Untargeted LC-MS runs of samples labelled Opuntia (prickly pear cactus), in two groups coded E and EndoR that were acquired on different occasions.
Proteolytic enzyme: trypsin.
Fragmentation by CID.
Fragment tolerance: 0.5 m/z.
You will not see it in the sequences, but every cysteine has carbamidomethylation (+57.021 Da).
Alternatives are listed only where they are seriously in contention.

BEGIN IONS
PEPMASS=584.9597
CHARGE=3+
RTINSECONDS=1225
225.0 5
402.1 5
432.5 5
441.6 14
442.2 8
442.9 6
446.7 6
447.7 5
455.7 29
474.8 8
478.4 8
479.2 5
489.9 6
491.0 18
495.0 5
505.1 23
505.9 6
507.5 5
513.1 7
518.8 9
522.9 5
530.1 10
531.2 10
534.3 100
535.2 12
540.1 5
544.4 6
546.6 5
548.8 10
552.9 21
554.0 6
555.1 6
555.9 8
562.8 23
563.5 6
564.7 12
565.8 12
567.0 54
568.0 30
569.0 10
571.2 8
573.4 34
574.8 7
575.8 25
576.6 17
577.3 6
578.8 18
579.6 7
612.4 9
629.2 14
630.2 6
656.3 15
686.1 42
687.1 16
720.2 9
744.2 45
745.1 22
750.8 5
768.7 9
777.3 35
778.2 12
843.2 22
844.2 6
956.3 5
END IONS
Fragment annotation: 402.1 = y3 +VQR; 530.1 = y4 +Q; 629.2 = y5 +V; 744.2 = y6 +D; 843.2 = y7 +V; 491.0 = y8²⁺ +H; 534.3 = y9²⁺ +S; 656.3 = y11²⁺ +ED; 720.2 = y12²⁺ +K; 777.3 = y13²⁺ +N; 518.8 = y13³⁺; 442.2 = b4; 571.2 = b5 +E; 686.1 = b6 +D; 455.7 = b8²⁺ +SH; 505.1 = b9²⁺ +V; 562.8 = b10²⁺ +D; 612.4 = b11²⁺ +V; 578.8 = parent-H2O³⁺; 630.2 = y5 isotope; 687.1 = b6 isotope; 745.1 = y6 isotope; 844.2 = y7 isotope
Possible sequences:
#1 AQNKEDSHVDVQVQR (near certain)
Elemental formula: C71H117N25O27; Theoretical neutral mass: 1751.8551 Da; Precursor error: +1.3 ppm; Intensity explained: 53%; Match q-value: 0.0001; Precursor neutral mass: 1751.857 Da; Order taken from the database: A1-Q2, V13-R15